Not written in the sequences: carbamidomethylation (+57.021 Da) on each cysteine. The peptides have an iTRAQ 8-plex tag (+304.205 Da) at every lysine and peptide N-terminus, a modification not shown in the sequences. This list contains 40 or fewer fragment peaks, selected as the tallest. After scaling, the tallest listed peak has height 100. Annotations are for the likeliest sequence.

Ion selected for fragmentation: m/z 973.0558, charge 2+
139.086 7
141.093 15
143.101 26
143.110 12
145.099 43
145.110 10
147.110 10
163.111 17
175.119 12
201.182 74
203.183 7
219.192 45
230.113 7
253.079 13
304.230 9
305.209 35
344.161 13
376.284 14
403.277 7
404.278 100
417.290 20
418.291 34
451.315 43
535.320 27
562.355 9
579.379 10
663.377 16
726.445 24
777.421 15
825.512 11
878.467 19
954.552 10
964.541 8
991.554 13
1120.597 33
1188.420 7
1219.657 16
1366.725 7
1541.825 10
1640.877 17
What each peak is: 305.209 intact tag | 376.284 a1 | 404.278 b1 | 451.315 y1 | 535.320 b2 | 562.355 y2-17 | 579.379 y2 | 663.377 b3 | 726.445 y3 | 777.421 b4 | 825.512 y4 | 878.467 b5 | 954.552 y5 | 964.541 prec-17^2 | 991.554 b6 | 1120.597 b7 | 1219.657 b8 | 1366.725 b9 | 1541.825 y10
Peptide: VMQNTLEVFQK (0.99)
Formula: C73[13C]14H145N21[15N]2O24S
Theoretical neutral mass: 1944.0964 Da
Error: +0.3 ppm
Matched intensity: 51%
Bonds covered: 10 of 10
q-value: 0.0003
Protein match: Vacuolar protein sorting-associated protein 35 (C7M84_002140, A0A423TRP3)
Protein positions: 369-379
Taxon: Penaeus vannamei
Neutral mass: 1944.097 Da

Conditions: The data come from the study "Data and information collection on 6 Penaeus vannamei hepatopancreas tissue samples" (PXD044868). Source organism: Penaeus vannamei. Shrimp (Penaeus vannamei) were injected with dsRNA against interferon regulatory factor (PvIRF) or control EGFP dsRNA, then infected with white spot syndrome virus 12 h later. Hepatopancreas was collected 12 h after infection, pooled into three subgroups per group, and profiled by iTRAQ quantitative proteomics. Conditions of this sample: material: hepatopancreas; treatment: white spot syndrome virus infection; time: 12 h post infection. The peptides come from proteins digested with trypsin. What were the spectra measured on? Q Exactive HF.